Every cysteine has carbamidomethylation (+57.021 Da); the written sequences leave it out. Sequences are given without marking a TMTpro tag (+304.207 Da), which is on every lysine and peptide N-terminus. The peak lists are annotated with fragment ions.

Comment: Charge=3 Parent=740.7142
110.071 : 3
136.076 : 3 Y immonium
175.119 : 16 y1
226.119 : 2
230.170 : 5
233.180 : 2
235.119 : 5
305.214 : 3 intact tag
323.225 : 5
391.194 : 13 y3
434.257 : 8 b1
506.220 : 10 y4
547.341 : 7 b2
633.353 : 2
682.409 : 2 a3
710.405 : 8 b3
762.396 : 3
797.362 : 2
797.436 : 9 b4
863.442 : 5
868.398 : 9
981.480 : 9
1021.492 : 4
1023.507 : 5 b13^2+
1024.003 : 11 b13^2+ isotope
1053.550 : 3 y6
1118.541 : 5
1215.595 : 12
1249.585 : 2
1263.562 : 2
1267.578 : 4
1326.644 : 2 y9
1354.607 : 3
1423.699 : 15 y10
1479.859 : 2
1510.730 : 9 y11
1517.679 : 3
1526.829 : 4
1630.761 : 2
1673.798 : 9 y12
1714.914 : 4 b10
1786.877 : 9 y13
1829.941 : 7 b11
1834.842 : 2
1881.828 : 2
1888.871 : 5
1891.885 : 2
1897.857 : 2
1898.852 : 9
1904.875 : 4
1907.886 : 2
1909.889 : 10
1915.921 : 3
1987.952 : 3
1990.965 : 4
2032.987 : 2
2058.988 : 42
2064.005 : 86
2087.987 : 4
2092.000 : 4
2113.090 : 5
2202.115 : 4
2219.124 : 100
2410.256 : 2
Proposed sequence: ELYSPSGEKDDTDR
Confidence: near certain
Other candidates: none
Precursor mass error: +0.2 ppm; Cleavages seen: 9 of 13; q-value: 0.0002

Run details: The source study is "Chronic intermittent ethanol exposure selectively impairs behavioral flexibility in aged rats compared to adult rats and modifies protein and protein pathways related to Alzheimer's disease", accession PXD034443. The sample under study is from Rattus norvegicus. The protein sample was treated with trypsin for digestion. Mass spectrometer: Q Exactive HF.